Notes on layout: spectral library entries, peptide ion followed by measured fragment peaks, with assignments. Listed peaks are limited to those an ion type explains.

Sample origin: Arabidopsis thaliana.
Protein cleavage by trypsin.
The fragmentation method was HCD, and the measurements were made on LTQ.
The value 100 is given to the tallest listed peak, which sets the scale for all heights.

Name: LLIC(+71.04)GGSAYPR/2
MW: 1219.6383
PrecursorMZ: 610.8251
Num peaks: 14
136.08 12 immonium Y
175.12 11 y1
199.18 72 a2
227.17 58 b2
255.14 7 y2-NH3
260.14 11 int IC(+71.04)-CO
272.17 11 y2
288.14 7 int IC(+71.04)
441.20 8 y8++
593.30 5 y5
650.32 12 y6
707.35 65 y7
881.39 100 y8
994.48 42 y9
Chance of being right: 90%

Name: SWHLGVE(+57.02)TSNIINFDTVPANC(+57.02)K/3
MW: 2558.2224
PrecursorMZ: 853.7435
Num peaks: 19
120.08 16 immonium F
129.10 15 y1-H2O
201.12 12 int TV
307.14 9 y2
411.18 8 b3
421.18 10 y3
524.26 7 b4
572.24 9 y5-NH3
589.27 100 y5
641.32 10 b11++
680.35 8 b6
688.34 8 y6
789.39 10 y7
866.41 9 b7
904.42 16 y8
1051.49 12 y9
1165.53 17 y10
1168.54 21 b10
1281.61 16 b11
Chance of being right: 90%